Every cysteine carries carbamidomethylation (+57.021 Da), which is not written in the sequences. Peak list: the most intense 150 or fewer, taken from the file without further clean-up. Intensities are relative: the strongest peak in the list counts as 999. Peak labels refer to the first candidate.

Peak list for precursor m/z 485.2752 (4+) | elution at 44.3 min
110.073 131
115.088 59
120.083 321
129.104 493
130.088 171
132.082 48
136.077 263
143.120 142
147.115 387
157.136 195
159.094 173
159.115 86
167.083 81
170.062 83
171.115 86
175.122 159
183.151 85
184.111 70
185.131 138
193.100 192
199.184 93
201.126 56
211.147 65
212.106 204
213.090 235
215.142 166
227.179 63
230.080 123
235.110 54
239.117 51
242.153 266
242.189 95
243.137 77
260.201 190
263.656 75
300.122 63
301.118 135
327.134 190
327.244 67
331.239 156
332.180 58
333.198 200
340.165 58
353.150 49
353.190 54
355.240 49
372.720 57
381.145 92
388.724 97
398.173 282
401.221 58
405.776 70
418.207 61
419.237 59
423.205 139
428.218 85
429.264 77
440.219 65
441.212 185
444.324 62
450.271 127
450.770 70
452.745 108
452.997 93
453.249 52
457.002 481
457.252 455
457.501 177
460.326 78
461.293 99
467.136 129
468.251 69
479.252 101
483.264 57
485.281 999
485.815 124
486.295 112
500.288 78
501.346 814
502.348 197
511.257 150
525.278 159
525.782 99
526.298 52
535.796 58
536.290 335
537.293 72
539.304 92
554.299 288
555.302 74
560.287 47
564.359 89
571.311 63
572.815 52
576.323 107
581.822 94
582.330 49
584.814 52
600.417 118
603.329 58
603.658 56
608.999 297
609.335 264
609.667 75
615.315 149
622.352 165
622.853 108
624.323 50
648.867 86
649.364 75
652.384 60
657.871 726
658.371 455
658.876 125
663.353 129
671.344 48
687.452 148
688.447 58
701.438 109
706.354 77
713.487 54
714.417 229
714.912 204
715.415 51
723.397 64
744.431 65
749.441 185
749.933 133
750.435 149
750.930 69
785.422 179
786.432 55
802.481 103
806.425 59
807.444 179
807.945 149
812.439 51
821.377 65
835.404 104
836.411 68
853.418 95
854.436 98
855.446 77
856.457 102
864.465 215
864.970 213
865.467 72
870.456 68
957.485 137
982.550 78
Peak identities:
147.115	y1 +K
333.198	y2 +W
461.293	y3 +K
576.323	y4 +D
663.353	y5 +S
332.180	y5 2+
388.724	y6 2+ +L
572.815	y9 2+ +RPD
622.352	y10 2+ +V
657.871	y11 2+ +A
714.417	y12 2+ +I
749.933	y13 2+ +A
500.288	y13 3+
807.444	y14 2+ +D
864.465	y15 2+ +N
608.999	y16 3+ +P
457.002	y16 4+
211.147	b2 +IP
440.219	b4 +ND
511.257	b5 +A
581.822	b11 2+
129.104	y1-H2O
130.088	y1-NH3
648.867	y11-H2O 2+
183.151	a2
483.264	a5
301.118	int(NDA)
327.134	int(PND)
355.240	int(AIAV)
398.173	int(PNDA)
159.094	W immonium
457.252	y16 4+ 13C
457.501	y16 4+ 13C2
609.335	y16 3+ 13C
609.667	y16 3+ 13C2
622.853	y10 2+ 13C
649.364	y11-H2O 2+ 13C
658.371	y11 2+ 13C
658.876	y11 2+ 13C2
750.435	y13 2+ 13C
750.930	y13 2+ 13C2
807.945	y14 2+ 13C
864.970	y15 2+ 13C
865.467	y15 2+ 13C2
Top candidate: IPNDAIAVRPDLSDKWK
Chance of being right: 0.99
Elemental formula: C87H140N24O26 | Calculated mass: 1937.0371 Da | Precursor mass error: +17.8 ppm | Matched intensity: 39% | Bonds covered: 14 of 16 | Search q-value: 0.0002 | Protein: Phosphate/phosphite/phosphonate ABC transporter substrate-binding protein (RAK27_02665, A0AAW9JMC6) | Neutral mass: 1937.072 Da | Order not fixed by the main ion series: R9-D11
Apparently also in the isolation window: TTHTIPDSVGIALK, 3+, precursor 484.95. Ions: y2 260.201, y3 331.239, b3 340.165, b4 441.212, y4 444.324, y5 501.346, b5 554.299, y6 600.417, y7 687.452, y8 802.481, b8 853.418

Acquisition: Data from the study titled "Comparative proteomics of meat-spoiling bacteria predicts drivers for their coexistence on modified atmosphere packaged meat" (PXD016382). Experimental condition: material: bacterial cells; medium: meat simulation medium; time: exponential growth phase. The proteins underwent trypsin digestion. The instrument in this experiment was Q Exactive HF-X; ions were fragmented by HCD.